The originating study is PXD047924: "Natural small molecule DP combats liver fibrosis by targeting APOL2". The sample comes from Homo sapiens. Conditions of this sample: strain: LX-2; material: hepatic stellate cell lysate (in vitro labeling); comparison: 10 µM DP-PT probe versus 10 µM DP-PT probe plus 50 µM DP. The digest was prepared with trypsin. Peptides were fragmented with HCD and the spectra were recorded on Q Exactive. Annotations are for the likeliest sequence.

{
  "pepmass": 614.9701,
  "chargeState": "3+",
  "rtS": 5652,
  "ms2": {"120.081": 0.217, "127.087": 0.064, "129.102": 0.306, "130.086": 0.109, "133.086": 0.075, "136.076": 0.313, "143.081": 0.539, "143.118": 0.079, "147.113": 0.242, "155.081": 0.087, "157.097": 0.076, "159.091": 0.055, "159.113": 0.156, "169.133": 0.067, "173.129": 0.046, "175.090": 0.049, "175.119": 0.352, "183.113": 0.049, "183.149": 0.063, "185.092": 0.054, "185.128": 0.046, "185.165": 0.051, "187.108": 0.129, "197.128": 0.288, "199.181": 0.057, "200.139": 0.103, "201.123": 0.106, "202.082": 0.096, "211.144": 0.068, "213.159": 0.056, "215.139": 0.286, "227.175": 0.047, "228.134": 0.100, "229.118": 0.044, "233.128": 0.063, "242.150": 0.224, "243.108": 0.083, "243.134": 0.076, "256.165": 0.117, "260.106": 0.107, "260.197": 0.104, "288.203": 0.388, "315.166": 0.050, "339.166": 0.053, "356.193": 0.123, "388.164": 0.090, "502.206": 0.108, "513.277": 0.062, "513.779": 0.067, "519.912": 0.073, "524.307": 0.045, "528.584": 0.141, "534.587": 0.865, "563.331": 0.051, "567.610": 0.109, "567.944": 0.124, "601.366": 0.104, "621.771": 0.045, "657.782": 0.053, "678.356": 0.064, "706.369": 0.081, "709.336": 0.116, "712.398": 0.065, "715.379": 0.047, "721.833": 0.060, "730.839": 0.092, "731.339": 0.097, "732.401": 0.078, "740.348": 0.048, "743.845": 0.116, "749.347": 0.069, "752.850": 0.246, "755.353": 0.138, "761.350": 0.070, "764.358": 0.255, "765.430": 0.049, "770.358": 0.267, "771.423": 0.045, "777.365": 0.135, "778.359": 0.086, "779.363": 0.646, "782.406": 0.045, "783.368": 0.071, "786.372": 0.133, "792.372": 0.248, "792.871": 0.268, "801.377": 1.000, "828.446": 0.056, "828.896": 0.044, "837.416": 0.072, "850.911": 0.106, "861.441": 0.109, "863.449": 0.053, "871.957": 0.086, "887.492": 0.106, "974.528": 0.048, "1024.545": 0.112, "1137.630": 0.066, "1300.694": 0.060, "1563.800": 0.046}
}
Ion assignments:
175.119,y_1 +R
288.203,y_2 +L
601.366,y_5 +ALE
709.336,y_13^2
752.850,y_14^2 +S
801.377,y_15^2 +P
534.587,y_15^3
850.911,y_16^2 +V
567.610,y_16^3
143.081,b_2 +AA
242.150,b_3 +V
743.845,y_14-H2O^2
792.372,y_15-H2O^2
792.871,y_15-NH3^2
136.076,imm Y
567.944,y_16^3 M+1
Call: AAVPSGASTGIYEALELR plus a potassium ion in place of a proton (+37.956 Da), site not determined
Estimated confidence: 0.40
Runners-up: n/a